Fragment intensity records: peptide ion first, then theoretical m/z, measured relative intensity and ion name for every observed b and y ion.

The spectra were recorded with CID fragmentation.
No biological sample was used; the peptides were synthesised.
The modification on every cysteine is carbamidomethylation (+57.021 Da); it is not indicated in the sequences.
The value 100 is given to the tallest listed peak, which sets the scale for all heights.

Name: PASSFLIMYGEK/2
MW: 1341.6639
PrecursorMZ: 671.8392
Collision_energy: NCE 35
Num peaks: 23
256.129 10 b3
276.155 3 y2
333.177 20 y3
343.161 6 b4
427.228 2 y7^2
490.230 15 b5
496.240 40 y4
500.762 2 y8^2
544.278 2 y9^2
603.314 31 b6
623.313 2 y11^2
627.281 67 y5
716.398 26 b7
740.365 67 y6
847.438 18 b8
853.449 78 y7
1000.517 36 y8
1010.502 15 b9
1067.523 6 b10
1087.549 28 y9
1174.581 100 y10
1196.566 14 b11
1245.618 24 y11

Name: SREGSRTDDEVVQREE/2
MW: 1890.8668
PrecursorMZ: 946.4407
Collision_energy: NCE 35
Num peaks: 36
373.183 3 b3
430.204 1 b4
433.204 1 y3
502.723 1 b9^2
517.237 1 b5
561.263 1 y4
567.245 1 b10^2
610.276 1 y10^2
616.779 1 b11^2
660.331 2 y5
666.313 1 b12^2
673.338 4 b6
688.326 1 y11^2
730.342 2 b13^2
759.400 15 y6
760.353 5 y13^2
774.385 1 b7
808.393 27 b14^2
824.874 3 y14^2
872.914 66 b15^2
888.442 89 y7
889.412 90 b8
902.925 3 y15^2
1003.469 100 y8
1004.439 63 b9
1118.496 3 y9
1133.482 2 b10
1219.544 3 y10
1232.550 1 b11
1331.619 1 b12
1375.645 1 y11
1459.677 2 b13
1462.677 1 y12
1519.698 3 y13
1615.778 1 b14
1648.741 1 y14

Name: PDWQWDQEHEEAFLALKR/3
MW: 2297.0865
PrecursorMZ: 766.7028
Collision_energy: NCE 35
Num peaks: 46
213.087 1 b2
244.171 1 y4^2
303.214 1 y2
374.247 1 y6^2
399.166 7 b3
409.766 1 y7^2
416.298 6 y3
474.287 1 y8^2
487.335 8 y4
527.225 10 b4
538.809 2 y9^2
600.419 9 y5
607.338 13 y10^2
611.749 3 b9^2
671.859 4 y11^2
676.271 6 b10^2
713.304 7 b5
735.889 10 y12^2
740.792 5 b11^2
747.488 9 y6
776.310 4 b12^2
793.402 20 y13^2
818.525 11 y7
828.331 9 b6
849.845 4 b13^2
886.442 100 y14^2
906.387 3 b14^2
941.905 25 b15^2
947.567 11 y8
950.471 21 y15^2
956.390 2 b7
1076.610 9 y9
1085.432 2 b8
1213.669 3 y10
1222.491 1 b9
1342.711 1 y11
1351.534 1 b10
1470.770 1 y12
1480.576 1 b11
1551.614 1 b12
1585.797 1 y13
1698.682 1 b13
1771.876 1 y14
1811.766 1 b14
1882.803 1 b15
1899.935 1 y15